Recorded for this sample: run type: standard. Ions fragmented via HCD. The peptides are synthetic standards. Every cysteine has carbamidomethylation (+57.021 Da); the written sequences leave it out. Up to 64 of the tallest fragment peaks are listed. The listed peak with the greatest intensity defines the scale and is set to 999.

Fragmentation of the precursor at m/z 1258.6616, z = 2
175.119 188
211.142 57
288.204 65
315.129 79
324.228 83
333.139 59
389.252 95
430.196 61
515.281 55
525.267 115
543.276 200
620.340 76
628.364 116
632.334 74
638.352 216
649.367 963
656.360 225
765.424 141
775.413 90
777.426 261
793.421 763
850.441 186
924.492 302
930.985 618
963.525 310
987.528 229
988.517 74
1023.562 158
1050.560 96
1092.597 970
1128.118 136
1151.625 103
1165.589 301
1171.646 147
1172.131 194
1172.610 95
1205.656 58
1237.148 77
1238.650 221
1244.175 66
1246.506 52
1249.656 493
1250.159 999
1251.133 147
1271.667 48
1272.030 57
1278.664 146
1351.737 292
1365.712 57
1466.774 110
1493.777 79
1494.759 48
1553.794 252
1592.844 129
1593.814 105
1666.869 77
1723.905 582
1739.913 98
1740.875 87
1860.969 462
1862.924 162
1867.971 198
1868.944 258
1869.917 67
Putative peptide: SSSAPLIHGLSDLSQVFQPYTLR
Probability: 99%
Modifications: none
Molecular formula: C113H178N30O35
Backbone bonds with an ion: 20 of 22
Precursor neutral mass: 2515.309 Da
Interpreted peaks:
mz,ion
175.119,y1
288.204,y2
389.252,y3
649.367,y5
777.426,y6
924.492,y7
1023.562,y8
1151.625,y9
1238.650,y10
1351.737,y11
1466.774,y12
1553.794,y13
1666.869,y14
1723.905,y15
1860.969,y16
930.985,y16²⁺
987.528,y17²⁺
1092.597,y19²⁺
1128.118,y20²⁺
1171.646,y21²⁺
333.139,b4
430.196,b5
543.276,b6
656.360,b7
793.421,b8
850.441,b9
963.525,b10
1050.560,b11
1165.589,b12
1278.664,b13
1365.712,b14
1493.777,b15
1592.844,b16
1739.913,b17
1867.971,b18
632.334,y5-NH3
315.129,b4-H2O
525.267,b6-H2O
638.352,b7-H2O
775.413,b8-H2O
515.281,a6
628.364,a7
765.424,a8
1249.656,precursor-H2O²⁺
1250.159,precursor-NH3²⁺
211.142,internal-PL
324.228,internal-PLI